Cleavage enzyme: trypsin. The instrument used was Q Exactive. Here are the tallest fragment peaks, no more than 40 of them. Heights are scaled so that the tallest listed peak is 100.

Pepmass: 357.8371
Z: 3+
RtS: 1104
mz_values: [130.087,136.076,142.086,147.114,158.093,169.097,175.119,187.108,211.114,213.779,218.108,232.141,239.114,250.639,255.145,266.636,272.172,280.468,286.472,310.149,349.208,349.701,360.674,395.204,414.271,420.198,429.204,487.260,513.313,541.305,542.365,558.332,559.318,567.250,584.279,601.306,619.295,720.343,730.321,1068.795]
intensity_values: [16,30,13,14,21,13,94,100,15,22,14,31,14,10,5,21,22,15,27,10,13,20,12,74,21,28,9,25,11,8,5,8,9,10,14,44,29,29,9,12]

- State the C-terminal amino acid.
  R = arginine.

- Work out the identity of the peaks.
  imm. Y: 136.076
y1-NH3: 158.093
y1: 175.119
a2: 187.108
y2: 232.141
int HT: 239.114
y4++: 266.636
y7+++: 286.472
y5++: 310.149
y6++: 360.674
y3: 395.204
y7-H2O++: 420.198
y7++: 429.204
y5: 619.295
y6: 720.343

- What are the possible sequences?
  DVHTSHYGR - 99%